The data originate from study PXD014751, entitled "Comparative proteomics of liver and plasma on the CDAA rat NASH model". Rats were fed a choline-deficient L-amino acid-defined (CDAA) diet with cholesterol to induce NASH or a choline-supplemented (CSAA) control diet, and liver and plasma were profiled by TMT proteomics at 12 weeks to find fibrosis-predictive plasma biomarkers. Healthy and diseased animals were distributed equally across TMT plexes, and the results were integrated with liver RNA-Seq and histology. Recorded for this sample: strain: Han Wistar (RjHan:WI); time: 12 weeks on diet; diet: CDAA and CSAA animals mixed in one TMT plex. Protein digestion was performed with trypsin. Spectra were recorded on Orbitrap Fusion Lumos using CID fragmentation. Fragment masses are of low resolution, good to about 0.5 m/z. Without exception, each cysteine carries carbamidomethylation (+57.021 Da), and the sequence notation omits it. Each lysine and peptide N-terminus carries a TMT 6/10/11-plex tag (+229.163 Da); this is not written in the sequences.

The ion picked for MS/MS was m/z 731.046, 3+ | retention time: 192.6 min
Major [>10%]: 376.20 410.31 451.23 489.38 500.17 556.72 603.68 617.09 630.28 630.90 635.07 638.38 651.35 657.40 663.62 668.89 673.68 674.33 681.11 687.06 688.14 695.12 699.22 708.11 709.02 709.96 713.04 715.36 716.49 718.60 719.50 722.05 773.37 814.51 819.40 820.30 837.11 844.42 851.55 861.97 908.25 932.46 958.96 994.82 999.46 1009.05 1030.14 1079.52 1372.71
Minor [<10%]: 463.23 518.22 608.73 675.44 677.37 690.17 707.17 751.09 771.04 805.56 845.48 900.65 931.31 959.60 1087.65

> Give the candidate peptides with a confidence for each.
{"TQDAAGPELM(ox)LPASIEFR": "confident, 99%"}

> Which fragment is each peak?
410.31 is y7++, 451.23 is y3, 556.72 is b9++, 630.28 is b10++, 651.35 is y5, 687.06 is b11++, 709.96 is y12++, 716.49 is b5, 771.04 is b13++, 773.37 is b6, 805.56 is b14-H2O++, 814.51 is b14++, 819.40 is y7, 820.30 is y7 iso1, 861.97 is b15-H2O++, 931.31 is y17++, 932.46 is y8, 999.46 is b8, 1009.05 is b17++, 1079.52 is y9, 1372.71 is b11

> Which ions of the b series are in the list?
b5, b6, b8, b9, b10, b11, b13, b14 and b17.

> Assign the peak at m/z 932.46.
The m/z 932.46 peak is y8, meaning the last 8 residues (LPASIEFR), charge 1+.

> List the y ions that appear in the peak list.
y3, y5, y7, y8, y9, y12 and y17.